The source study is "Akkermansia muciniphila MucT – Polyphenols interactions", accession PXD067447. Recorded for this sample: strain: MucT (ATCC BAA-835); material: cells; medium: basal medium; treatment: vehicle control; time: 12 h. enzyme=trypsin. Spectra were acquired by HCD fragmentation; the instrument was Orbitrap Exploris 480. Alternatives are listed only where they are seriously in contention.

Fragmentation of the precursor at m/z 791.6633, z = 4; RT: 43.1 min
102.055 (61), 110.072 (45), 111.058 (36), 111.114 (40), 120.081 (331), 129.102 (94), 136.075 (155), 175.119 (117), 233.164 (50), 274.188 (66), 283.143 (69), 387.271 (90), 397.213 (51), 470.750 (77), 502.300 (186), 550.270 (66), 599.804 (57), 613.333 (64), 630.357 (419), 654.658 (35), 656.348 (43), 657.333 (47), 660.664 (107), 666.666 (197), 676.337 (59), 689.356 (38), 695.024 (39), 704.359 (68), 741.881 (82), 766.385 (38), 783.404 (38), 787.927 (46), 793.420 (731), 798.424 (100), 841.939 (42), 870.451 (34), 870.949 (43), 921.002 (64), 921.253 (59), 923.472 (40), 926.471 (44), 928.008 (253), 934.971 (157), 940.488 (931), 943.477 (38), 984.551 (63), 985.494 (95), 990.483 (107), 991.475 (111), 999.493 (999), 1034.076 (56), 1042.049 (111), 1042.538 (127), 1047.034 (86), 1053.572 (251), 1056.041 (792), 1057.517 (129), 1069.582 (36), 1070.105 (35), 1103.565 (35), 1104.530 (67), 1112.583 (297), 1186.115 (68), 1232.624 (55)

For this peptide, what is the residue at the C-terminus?
Arginine (R).

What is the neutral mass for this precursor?
3162.624 Da, calculated as (m/z − 1.00728) × 4.

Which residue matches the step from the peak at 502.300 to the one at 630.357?
The residue mass of glutamine (Q) is 128.059, which matches the gap of 128.057.

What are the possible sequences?
ETTGTRSEELKHILSGEEIIFYQDLVR
How sure: 99%

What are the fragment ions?
a1 102.06 | H immonium 110.07 | F immonium 120.08 | Y immonium 136.08 | y1 175.12 | y2 274.19 | y3 387.27 | y6^2 397.21 | y7^2 470.75 | y4 502.30 | y5-NH3 613.33 | y5 630.36 | b18^3 666.67 | b12-H2O^2 676.34 | b19^3 704.36 | b13^2 741.88 | y6 793.42 | b14^2 798.42 | b15^2 841.94 | b16^2 870.45 | b16^2+i 870.95 | y7-NH3 923.47 | b24^3 926.47 | b17^2 934.97 | y7 940.49 | b18-H2O^2 990.48 | b18^2 999.49 | b19-H2O^2 1047.03 | y8 1053.57 | b19^2 1056.04 | b20-H2O^2 1103.57 | b10 1104.53 | b20^2 1112.58 | b21^2 1186.12 | b11 1232.62